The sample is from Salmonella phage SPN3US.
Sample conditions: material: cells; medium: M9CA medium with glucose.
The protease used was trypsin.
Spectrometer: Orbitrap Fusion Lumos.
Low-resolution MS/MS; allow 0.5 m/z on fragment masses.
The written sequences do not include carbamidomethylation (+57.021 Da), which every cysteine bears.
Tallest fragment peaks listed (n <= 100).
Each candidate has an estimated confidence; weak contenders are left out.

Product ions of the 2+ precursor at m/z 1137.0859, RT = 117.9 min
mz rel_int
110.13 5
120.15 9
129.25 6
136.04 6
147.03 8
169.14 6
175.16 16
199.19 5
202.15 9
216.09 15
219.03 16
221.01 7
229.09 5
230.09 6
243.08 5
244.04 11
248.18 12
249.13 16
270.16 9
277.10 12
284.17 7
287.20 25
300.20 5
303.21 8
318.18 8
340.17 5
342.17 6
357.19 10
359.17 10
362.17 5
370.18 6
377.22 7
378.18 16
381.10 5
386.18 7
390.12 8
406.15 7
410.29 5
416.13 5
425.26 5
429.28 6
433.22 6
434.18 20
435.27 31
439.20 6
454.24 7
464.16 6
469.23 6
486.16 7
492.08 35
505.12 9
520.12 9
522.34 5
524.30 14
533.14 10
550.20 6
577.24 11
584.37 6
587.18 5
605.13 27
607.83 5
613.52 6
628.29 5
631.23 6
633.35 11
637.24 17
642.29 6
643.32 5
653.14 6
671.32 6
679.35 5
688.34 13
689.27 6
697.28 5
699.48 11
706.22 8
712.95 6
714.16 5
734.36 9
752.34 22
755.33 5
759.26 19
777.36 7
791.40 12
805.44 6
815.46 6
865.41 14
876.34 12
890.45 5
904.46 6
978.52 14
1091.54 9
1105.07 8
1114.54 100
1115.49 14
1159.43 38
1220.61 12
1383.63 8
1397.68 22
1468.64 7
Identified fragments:
m/z 120.15: imm F
m/z 175.16: y1
m/z 277.10: b2-H2O
m/z 378.18: a3
m/z 406.15: b3
m/z 435.27: y3
m/z 492.08: a4
m/z 520.12: b4
m/z 533.14: y4-NH3
m/z 550.20: y4
m/z 605.13: a5
m/z 633.35: b5
m/z 699.48: y13²⁺
m/z 706.22: a6
m/z 734.36: y6 or b6
m/z 777.36: a7
m/z 791.40: y7
m/z 805.44: b7
m/z 876.34: b8
m/z 904.46: y8
m/z 1114.54: y10
m/z 1115.49: y10 13C
m/z 1159.43: b11
m/z 1397.68: y13
m/z 1468.64: y14
Ranking: {"M(+15.99)FE(-18.01)NITAAPADPILGLADLFR": "leaning", "M(+15.99)FENIT(-18.01)AAPADPILGLADLFR": "doubtful"}
Precursor neutral mass: 2272.157 Da